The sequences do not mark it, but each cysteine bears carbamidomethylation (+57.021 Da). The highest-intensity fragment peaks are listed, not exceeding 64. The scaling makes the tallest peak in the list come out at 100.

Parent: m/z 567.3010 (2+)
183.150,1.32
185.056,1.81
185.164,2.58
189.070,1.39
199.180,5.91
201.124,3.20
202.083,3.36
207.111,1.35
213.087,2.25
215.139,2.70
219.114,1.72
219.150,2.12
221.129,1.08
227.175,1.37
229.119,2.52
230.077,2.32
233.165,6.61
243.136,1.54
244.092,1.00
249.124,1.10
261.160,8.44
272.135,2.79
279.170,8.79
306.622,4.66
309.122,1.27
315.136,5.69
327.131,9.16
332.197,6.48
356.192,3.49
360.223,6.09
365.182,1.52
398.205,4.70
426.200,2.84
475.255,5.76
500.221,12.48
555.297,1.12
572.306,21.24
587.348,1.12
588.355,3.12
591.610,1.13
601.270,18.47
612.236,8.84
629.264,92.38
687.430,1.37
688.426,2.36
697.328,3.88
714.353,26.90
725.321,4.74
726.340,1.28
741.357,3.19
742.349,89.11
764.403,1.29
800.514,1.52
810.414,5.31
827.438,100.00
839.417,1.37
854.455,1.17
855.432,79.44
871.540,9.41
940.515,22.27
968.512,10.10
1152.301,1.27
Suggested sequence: RDNNELLLF
Posterior probability: 0.99
Close rivals: n/a
Modified residues: none
Intensity explained: 80%
Protein match: DNA replication licensing factor MCM2 (MCM2, P49736)
Residues: 826-834
Taxon: Homo sapiens
Neutral mass: 1132.587 Da
Order not shown by the fragments: R1-D2
Peak assignments:
827.44  a7
629.26  b5
742.35  b6
855.43  b7
714.35  a6
940.52  a8
601.27  a5
500.22  b4
968.51  b8
612.24  b5-NH3
279.17  y2
261.16  y2-H2O
199.18  internal LL-CO
315.14  b5++
725.32  b6-NH3
306.62  b5-NH3++
202.08  internal DN-CO
272.14  b2
215.14  internal EL-CO
230.08  internal DN
243.14  internal EL
227.18  internal LL
244.09  internal NE

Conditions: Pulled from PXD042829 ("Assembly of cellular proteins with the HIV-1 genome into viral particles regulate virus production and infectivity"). The sample was prepared from Homo sapiens. Experimental condition: strain: SupT1; material: whole-cell lysate; dataset: whole-cell proteome. Proteins were proteolysed with trypsin. The data come from Q Exactive. Processing: isotope clusters collapsed and converted to charge 1; other peaks left as measured.